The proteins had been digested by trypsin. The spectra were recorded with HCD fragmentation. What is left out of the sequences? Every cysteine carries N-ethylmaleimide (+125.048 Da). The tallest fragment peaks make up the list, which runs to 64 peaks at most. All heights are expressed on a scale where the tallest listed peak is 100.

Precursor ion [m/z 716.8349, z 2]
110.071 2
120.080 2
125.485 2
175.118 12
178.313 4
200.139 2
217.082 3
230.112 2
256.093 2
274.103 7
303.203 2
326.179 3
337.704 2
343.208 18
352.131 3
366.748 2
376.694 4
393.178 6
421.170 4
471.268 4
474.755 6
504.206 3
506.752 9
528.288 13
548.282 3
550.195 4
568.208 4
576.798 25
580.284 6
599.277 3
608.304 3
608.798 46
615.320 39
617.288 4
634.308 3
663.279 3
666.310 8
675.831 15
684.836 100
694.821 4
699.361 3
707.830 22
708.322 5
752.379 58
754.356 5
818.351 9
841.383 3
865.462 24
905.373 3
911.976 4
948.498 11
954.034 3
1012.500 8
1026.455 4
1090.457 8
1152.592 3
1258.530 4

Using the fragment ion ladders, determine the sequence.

At charge 2+, a precursor m/z of 716.8349 gives a neutral mass of 1431.655 Da.

y series | from C-terminus | start H2O + H+ (19.018):
y1 175.118: +156.100 = R
y3 343.208: +168.090 = possibly A + P (order not shown)
y4 471.268: +128.060 = Q
y5 528.288: +57.020 = G
y6 615.320: +87.032 = S
y7 752.379: +137.059 = H
y8 865.462: +113.083 = L/I
y9 1012.500: +147.038 = M(+15.99)
The gap from the last y ion to the whole peptide (MH+) is 420.16, which corresponds to an unassigned stretch

b ions read from the N-terminal end; the starting point is a proton (1.007):
b2 217.082: +216.075 = possibly D + T, or E + S (order not shown)
b3 274.103: +57.021 = G
b4 421.170: +147.067 = F
b5 568.208: +147.038 = M(+15.99)
b7 818.351: +250.143 = possibly H + L/I (order not shown)
b8 905.373: +87.022 = S
b10 1090.457: +185.084 = possibly A + N, or G + Q (order not shown)
MH+ - H2O - last b ion: 324.19 = an unassigned stretch

These singly charged ions give only part of the sequence: [216.075]GFM[Oxidation]LHSGQ[168.090]R. L = Leu or Ile.

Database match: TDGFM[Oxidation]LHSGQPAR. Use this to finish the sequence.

TD accounts for the 216.075 gap (calc. 216.075).
PA accounts for the 168.090 gap (calc. 168.090).
Its calculated mass is 1431.656 Da, and the precursor gives 1431.655.

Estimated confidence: 99%
Identified fragments: 175.118 (y1), 343.208 (y3), 471.268 (y4), 528.288 (y5), 615.320 (y6), 752.379 (y7), 376.694 (y7 2+), 865.462 (y8), 1012.500 (y9), 506.752 (y9 2+), 580.284 (y10 2+), 608.798 (y11 2+), 666.310 (y12 2+), 217.082 (b2), 274.103 (b3), 421.170 (b4), 568.208 (b5), 818.351 (b7), 905.373 (b8), 1090.457 (b10), 326.179 (y3-NH3), 948.498 (y9-CH4SO), 474.755 (y9-CH4SO 2+), 1152.592 (y11-CH4SO), 576.798 (y11-CH4SO 2+), 634.308 (y12-CH4SO 2+), 256.093 (b3-H2O), 504.206 (b5-CH4SO), 550.195 (b5-H2O), 617.288 (b6-CH4SO), 663.279 (b6-H2O), 841.383 (b8-CH4SO), 393.178 (a4), 684.836 (p-CH4SO 2+), 707.830 (p-H2O 2+), 708.322 (p-NH3 2+), 352.131 (int. GFM[Oxidation]), 110.071 (immonium H), 120.080 (immonium F)